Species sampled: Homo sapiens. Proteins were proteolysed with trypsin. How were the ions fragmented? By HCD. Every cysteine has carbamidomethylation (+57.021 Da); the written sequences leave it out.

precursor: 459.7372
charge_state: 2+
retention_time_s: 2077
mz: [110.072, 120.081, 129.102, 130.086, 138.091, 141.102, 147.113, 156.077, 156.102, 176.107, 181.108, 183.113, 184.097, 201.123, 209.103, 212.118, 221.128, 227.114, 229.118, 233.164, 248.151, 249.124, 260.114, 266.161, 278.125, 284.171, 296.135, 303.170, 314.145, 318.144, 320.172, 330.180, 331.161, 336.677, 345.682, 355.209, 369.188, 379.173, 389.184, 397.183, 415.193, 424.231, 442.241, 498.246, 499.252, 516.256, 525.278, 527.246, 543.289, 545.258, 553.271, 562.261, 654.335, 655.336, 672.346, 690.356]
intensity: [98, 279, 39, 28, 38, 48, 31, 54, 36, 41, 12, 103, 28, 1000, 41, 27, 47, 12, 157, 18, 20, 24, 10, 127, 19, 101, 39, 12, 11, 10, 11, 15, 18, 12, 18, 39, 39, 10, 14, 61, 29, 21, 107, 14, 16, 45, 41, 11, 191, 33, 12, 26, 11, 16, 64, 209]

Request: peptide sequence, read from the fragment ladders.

For precursor m/z 459.7372 and charge 2+: neutral mass 917.460 Da.

y ions read from the C-terminal end; the starting point is water plus a proton (19.018):
y1 147.113: +128.095 = K
y2 284.171: +137.058 = H
y3 355.209: +71.038 = A
y4 442.241: +87.032 = S
y5 543.289: +101.048 = T
y6 690.356: +147.067 = F
End of the y ladder to MH+: 228.11 = possibly D + L/I, or E + V, or M + P

Partial sequence: {228.11}FTSAHK.

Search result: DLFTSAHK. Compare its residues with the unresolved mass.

Gap 228.11 -> DL (228.111)
The peptide's calculated mass is 917.461 Da.

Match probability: 0.99
Peak labels: 147.113 y1, 284.171 y2, 355.209 y3, 442.241 y4, 543.289 y5, 690.356 y6, 345.682 y6++, 229.118 b2, 129.102 y1-H2O, 130.086 y1-NH3, 266.161 y2-H2O, 424.231 y4-H2O, 525.278 y5-H2O, 672.346 y6-H2O, 336.677 y6-H2O++, 201.123 a2, 181.108 int. AH-CO, 209.103 int. AH, 221.128 int. FT-CO, 249.124 int. FT, 278.125 int. SAH-H2O, 296.135 int. SAH, 397.183 int. TSAH, 110.072 imm(H), 120.081 imm(F)